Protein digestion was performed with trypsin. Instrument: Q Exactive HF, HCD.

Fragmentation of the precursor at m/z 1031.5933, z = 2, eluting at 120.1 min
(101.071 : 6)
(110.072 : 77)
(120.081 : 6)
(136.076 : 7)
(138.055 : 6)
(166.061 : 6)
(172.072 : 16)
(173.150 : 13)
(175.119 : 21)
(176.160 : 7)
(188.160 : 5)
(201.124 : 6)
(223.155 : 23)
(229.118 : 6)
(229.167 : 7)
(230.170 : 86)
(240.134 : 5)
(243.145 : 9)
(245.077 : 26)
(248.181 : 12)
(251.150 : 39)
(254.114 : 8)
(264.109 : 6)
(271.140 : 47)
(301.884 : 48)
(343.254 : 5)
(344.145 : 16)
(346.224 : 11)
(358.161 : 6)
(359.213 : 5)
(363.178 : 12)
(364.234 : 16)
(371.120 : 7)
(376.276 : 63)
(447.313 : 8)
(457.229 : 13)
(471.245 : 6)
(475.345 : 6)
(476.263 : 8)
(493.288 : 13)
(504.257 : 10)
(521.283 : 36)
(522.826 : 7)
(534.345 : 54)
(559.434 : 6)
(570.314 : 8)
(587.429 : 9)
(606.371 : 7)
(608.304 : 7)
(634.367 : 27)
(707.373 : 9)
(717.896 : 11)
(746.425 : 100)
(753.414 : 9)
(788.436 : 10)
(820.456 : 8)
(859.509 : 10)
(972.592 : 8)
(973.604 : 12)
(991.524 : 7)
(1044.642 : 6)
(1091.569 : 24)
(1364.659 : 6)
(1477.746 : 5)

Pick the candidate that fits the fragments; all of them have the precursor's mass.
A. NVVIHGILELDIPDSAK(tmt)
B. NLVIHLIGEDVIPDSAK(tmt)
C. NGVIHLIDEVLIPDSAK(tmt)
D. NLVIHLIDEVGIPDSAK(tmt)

Candidate C.

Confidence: high
Peak annotations: 110.072 = Imm-H | 172.072 = b2 | 201.124 = ID-CO internal | 223.155 = IH-CO internal | 229.118 = ID internal | 230.170 = whole tag | 243.145 = a3 | 245.077 = DE internal | 251.150 = IH internal | 254.114 = b3-NH3 | 271.140 = b3 | 344.145 = DEV internal | 358.161 = IDE internal | 364.234 = IHL internal | 376.276 = y1 | 447.313 = y2 | 457.229 = IDEV internal | 471.245 = LIDE internal | 493.288 = a5 | 504.257 = b5-NH3 | 521.283 = b5 | 534.345 = y3 | 606.371 = a6 | 634.367 = b6 | 746.425 = y5 | 859.509 = y6 | 972.592 = y7 | 991.524 = b9